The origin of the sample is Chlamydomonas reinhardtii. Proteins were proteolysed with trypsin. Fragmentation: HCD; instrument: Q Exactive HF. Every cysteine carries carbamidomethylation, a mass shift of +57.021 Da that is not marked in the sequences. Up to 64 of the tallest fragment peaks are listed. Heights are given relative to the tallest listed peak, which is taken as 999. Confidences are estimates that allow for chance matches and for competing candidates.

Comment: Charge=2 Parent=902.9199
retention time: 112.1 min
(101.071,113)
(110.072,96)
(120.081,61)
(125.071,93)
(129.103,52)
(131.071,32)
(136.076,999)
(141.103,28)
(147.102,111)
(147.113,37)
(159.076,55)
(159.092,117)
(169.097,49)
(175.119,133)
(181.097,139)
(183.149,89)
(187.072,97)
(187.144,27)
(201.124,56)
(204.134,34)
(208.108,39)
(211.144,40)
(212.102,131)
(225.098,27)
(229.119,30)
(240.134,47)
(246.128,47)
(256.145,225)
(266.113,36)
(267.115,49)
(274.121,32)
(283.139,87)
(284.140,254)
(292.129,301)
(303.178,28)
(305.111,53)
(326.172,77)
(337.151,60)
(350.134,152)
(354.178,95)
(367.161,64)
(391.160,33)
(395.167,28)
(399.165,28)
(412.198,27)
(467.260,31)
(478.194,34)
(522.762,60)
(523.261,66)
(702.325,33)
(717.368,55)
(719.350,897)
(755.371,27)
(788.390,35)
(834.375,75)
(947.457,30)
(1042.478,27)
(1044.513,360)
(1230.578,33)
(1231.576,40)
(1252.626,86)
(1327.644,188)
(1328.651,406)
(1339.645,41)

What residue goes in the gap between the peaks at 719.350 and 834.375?
The gap comes to 115.025. The residue that fits is aspartate (D), residue mass 115.027.

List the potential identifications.
DAYQPWPIDPSTMQR (prob. 0.99)

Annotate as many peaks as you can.
mz,ion
175.12,y1
303.18,y2
719.35,y6
834.38,y7
947.46,y8
1044.51,y9
522.76,y9^2
1327.64,y11
187.07,b2
350.13,b3
478.19,b4
702.33,y6-NH3
159.08,a2
183.15,internal PI-CO
201.12,internal ID-CO
211.14,internal PI
229.12,internal ID
256.15,internal PW-CO
284.14,internal PW
292.13,internal YQ
326.17,internal PID
412.20,internal QPW
101.07,imm Q
136.08,imm Y
159.09,imm W
523.26,y9^2 iso1

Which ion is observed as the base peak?
m/z 136.076 represents imm Y, namely the immonium ion of tyrosine.

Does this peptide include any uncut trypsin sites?
Zero missed sites.